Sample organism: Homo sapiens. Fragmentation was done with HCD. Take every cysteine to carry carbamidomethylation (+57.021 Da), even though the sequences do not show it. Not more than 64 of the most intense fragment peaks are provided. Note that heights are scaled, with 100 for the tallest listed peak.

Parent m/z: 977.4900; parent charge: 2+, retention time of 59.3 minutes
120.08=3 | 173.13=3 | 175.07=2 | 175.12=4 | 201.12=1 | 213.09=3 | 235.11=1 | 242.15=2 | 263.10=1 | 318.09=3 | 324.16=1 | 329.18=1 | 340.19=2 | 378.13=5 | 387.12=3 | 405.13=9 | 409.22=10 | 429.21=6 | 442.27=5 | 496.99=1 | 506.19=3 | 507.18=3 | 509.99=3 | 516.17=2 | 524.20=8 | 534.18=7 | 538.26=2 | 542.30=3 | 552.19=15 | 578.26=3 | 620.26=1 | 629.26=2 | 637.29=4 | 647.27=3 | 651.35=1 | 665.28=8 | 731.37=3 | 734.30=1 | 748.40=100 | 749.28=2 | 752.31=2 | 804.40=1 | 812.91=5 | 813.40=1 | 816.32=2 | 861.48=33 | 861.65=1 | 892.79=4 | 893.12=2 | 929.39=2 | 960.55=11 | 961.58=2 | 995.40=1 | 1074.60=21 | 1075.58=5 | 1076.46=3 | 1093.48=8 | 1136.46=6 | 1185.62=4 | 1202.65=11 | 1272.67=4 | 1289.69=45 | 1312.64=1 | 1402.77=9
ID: SSDDFISQNVIPLEAYR
Estimated probability: 90%
Calculated mass: 1952.9480 Da | Explained intensity: 83% | Bonds covered: 13 of 16 | Protein: Zinc finger protein 644 (ZNF644, Q9H582) | Protein positions: 1113-1129 | Residues the ladder does not order: A15-Y16
Peak identities:
175.12 y1
409.22 y3
538.26 y4
651.35 y5
748.40 y6
861.48 y7
960.55 y8
1074.60 y9
1202.65 y10
1289.69 y11
1402.77 y12
175.07 b2
405.13 b4
552.19 b5
665.28 b6
752.31 b7
1093.48 b10
731.37 y6-17
1272.67 y11-17
387.12 b4-18
534.18 b5-18
647.27 b6-18
734.30 b7-18
1076.46 b10-17
524.20 a5
637.29 a6
173.13 int. IS-28
201.12 int. IS
235.11 int. AY
263.10 int. DF
318.09 int. SDD
329.18 int. ISQ
340.19 int. PLE
378.13 int. DDF
429.21 int. SQNV
120.08 immonium F